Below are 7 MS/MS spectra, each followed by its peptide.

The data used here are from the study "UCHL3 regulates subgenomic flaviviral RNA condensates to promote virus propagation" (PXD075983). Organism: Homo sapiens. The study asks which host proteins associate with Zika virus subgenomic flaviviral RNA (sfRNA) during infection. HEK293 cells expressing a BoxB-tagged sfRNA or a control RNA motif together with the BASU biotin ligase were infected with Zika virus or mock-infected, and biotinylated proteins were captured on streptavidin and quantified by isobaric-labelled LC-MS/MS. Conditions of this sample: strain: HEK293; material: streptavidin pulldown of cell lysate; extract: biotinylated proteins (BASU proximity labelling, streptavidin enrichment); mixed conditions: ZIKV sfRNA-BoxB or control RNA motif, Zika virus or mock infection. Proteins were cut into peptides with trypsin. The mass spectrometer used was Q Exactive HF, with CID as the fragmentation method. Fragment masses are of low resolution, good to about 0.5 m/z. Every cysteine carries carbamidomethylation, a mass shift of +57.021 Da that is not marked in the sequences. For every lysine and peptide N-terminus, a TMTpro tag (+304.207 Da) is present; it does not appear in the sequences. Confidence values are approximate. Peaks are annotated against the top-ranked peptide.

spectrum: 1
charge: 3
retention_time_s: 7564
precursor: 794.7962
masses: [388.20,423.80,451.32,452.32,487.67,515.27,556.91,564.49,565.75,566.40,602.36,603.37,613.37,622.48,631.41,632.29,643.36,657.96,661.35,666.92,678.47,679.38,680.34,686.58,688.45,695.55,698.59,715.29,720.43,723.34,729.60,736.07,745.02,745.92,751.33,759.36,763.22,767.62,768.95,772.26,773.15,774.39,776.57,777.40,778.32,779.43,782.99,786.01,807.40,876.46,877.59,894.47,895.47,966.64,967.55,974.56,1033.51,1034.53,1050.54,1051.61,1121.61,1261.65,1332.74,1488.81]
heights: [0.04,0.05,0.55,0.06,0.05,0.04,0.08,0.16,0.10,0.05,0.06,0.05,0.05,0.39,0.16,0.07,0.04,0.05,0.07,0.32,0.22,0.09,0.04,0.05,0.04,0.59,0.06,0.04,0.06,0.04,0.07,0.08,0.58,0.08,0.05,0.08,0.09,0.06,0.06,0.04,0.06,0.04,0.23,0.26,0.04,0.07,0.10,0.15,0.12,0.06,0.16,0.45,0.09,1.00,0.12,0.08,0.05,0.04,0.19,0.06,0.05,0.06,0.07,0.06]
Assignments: 451.32 (y1 +K), 564.49 (y2 +L), 678.47 (y3 +N), 807.40 (y4 +E), 894.47 (y5 +S), 1050.54 (y7 +GV), 1121.61 (y8 +A), 768.95 (y12++), 974.56 (b6), 1261.65 (b9 +SSL), 631.41 (b9++), 1332.74 (b10 +A), 666.92 (b10++), 695.55 (b11++ +G), 1488.81 (b12 +V), 745.02 (b12++), 966.64 (b16++), 876.46 (y5-H2O), 565.75 (b8-H2O++), 622.48 (b9-H2O++), 657.96 (b10-H2O++), 779.43 (b13-H2O++), 452.32 (y1 iso1), 679.38 (y3 iso1), 895.47 (y5 iso1), 1051.61 (y7 iso1)
Candidate: TVLDLQSSLAGVSENLK (99%)
Share of listed intensity explained: 67%
Protein's organism: Homo sapiens
Residues whose order the peaks leave open: T1-L5, S7-L9

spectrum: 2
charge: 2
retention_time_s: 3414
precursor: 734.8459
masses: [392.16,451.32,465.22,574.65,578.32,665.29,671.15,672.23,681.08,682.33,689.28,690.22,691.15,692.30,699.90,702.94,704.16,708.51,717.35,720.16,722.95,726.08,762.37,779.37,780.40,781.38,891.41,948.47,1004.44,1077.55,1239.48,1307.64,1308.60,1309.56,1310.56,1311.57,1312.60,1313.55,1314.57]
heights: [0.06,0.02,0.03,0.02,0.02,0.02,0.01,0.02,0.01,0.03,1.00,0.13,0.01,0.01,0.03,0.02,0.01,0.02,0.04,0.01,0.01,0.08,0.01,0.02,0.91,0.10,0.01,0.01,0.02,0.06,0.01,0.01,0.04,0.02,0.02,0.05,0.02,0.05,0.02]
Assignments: 392.16 (y3 +GCR), 689.28 (y6 +PAE), 1004.44 (y9 +LSD), 465.22 (b1 +C), 578.32 (b2 +L), 780.40 (b4 +SD), 948.47 (b6 +PA), 1077.55 (b7 +E), 762.37 (b4-H2O), 690.22 (y6 iso1), 781.38 (b4 iso1)
Candidate: CLSDPAEGCR (99%)
Share of listed intensity explained: 78%
Protein's organism: Homo sapiens
Residues whose order the peaks leave open: S3-D4, P5-A6, G8-R10

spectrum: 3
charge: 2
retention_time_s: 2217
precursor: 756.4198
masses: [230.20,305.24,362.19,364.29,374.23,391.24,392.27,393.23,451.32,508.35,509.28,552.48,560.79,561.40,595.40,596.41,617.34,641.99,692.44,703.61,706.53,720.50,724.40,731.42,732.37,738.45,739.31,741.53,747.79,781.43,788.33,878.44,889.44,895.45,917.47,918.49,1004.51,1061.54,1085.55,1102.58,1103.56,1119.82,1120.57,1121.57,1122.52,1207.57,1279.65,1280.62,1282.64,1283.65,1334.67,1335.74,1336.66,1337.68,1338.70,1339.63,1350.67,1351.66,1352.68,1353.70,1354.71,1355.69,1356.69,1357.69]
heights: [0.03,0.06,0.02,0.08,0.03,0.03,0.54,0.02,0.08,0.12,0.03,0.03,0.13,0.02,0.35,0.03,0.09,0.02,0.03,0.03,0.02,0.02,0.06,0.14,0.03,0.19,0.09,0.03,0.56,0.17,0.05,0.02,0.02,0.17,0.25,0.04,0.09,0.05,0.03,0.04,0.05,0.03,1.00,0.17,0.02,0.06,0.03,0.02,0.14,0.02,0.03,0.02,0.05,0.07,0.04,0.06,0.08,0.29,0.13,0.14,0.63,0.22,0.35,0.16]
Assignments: 451.32 (y1 +K), 508.35 (y2 +G), 595.40 (y3 +S), 724.40 (y4 +E), 781.43 (y5 +G), 391.24 (y5++), 895.45 (y6 +N), 1120.57 (y8 +PQ), 560.79 (y8++), 392.27 (b1 +S), 617.34 (b3 +PQ), 731.42 (b4 +N), 788.33 (b5 +G), 917.47 (b6 +E), 1004.51 (b7 +S), 1061.54 (b8 +G), 706.53 (y4-H2O), 878.44 (y6-NH3), 1102.58 (y8-H2O), 1103.56 (y8-NH3), 364.29 (a1), 889.44 (a6), 747.79 (precursor-H2O++), 393.23 (b1 iso1), 509.28 (y2 iso1), 596.41 (y3 iso1), 732.37 (b4 iso1), 918.49 (b6 iso1), 1121.57 (y8 iso1)
Candidate: SPQNGESGK (99%)
Share of listed intensity explained: 58%
Protein's organism: Homo sapiens
Residues whose order the peaks leave open: P2-Q3

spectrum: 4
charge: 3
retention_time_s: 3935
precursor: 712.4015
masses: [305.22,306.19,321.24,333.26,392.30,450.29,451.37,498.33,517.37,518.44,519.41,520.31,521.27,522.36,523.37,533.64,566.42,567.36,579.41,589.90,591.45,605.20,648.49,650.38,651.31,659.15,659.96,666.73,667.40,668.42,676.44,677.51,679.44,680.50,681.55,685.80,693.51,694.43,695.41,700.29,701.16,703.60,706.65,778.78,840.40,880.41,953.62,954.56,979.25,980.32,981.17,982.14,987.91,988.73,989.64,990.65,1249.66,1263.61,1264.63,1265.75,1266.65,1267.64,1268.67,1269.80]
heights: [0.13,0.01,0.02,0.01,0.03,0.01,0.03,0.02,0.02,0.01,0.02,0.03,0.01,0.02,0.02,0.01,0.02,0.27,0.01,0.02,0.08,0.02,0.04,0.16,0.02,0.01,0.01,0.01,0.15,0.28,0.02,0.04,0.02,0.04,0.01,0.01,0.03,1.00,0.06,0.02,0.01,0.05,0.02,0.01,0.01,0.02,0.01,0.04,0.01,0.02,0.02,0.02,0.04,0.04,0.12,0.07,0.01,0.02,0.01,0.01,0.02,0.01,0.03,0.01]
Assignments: 451.37 (y1 +K), 693.51 (y3 +NQ), 954.56 (y5 +NF), 591.45 (b5++), 648.49 (b6++ +N)
Candidate: KEEADNFNQK (90%)
Share of listed intensity explained: 6%
Protein's organism: Homo sapiens
Residues whose order the peaks leave open: K1-D5, N8-Q9

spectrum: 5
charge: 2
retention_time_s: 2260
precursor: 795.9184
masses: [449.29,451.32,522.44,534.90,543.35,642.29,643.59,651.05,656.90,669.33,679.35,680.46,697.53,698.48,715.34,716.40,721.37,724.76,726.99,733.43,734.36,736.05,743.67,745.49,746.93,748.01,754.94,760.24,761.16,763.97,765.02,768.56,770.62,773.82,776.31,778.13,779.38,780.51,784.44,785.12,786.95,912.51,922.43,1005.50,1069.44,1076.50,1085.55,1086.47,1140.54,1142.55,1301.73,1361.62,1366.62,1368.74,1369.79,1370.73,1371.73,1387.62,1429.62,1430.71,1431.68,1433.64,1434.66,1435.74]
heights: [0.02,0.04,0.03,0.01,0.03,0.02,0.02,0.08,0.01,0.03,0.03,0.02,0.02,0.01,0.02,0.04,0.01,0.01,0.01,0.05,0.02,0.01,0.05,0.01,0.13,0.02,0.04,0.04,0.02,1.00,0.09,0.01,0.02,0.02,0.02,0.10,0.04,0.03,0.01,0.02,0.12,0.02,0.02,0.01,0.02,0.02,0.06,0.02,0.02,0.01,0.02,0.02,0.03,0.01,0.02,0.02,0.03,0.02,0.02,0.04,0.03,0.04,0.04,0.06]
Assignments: 451.32 (y1 +K), 669.33 (y3 +M[+15.9949]A), 912.51 (y5 +DQ), 679.35 (b4), 922.43 (b6 +DQ), 1140.54 (b8 +M[+15.9949]A), 786.95 (precursor-H2O++)
Candidate: GSTEDQM[+15.9949]AK (90%)
Share of listed intensity explained: 10%
Protein's organism: Homo sapiens
Residues whose order the peaks leave open: G1-E4, D5-Q6, M7-A8

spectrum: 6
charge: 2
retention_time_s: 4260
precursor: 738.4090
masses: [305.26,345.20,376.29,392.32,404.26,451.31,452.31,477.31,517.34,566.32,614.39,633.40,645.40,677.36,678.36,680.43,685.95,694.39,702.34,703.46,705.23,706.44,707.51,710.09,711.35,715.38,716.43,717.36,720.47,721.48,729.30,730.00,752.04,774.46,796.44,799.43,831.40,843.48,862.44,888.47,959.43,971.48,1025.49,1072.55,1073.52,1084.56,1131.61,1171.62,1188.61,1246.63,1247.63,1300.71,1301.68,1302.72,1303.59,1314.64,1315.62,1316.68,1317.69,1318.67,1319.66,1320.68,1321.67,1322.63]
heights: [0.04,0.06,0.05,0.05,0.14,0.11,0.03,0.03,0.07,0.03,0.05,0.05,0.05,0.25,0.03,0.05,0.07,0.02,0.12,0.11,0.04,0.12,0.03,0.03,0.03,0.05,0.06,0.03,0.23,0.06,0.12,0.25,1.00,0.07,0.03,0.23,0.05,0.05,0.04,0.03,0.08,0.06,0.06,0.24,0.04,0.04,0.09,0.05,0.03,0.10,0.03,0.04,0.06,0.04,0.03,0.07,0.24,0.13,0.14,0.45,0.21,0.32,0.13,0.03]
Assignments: 345.20 (y3 +GLR), 702.34 (y6 +NNE), 831.40 (y7 +E), 959.43 (y8 +Q), 1072.55 (y9 +L), 404.26 (b1 +V), 517.34 (b2 +L), 645.40 (b3 +Q), 774.46 (b4 +E), 888.47 (b5 +N), 1131.61 (b7 +NE), 1188.61 (b8 +G), 1301.68 (b9 +L), 1171.62 (b8-NH3), 376.29 (a1), 729.30 (precursor-H2O++), 1073.52 (y9 iso1), 1302.72 (b9 iso1)
Candidate: VLQENNEGLR (99%)
Share of listed intensity explained: 21%
Protein's organism: Homo sapiens
Residues whose order the peaks leave open: N6-E7

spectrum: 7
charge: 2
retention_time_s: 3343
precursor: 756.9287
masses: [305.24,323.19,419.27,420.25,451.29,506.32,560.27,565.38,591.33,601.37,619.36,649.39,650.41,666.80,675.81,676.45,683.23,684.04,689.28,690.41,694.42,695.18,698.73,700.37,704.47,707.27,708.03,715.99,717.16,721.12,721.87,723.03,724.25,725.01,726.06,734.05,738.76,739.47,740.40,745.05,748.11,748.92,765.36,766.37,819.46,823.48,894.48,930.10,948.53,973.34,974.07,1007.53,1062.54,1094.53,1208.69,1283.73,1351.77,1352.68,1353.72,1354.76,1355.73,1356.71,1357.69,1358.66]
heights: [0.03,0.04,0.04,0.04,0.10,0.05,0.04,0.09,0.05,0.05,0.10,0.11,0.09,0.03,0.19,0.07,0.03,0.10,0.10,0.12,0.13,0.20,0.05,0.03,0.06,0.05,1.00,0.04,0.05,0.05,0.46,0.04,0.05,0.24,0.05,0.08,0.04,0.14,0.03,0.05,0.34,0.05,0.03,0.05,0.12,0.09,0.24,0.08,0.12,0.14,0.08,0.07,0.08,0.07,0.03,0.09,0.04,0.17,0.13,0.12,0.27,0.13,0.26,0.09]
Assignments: 451.29 (y1 +K), 565.38 (y2 +N), 694.42 (y3 +E), 823.48 (y4 +E), 894.48 (y5 +A), 1007.53 (y6 +I), 1094.53 (y7 +S), 419.27 (b1 +N), 506.32 (b2 +S), 619.36 (b3 +I), 690.41 (b4 +A), 819.46 (b5 +E), 948.53 (b6 +E), 1062.54 (b7 +N), 676.45 (y3-H2O), 601.37 (b3-H2O), 591.33 (a3), 748.11 (precursor-H2O++)
Candidate: NSIAEENK (99%)
Share of listed intensity explained: 27%
Protein's organism: Homo sapiens
Residues whose order the peaks leave open: none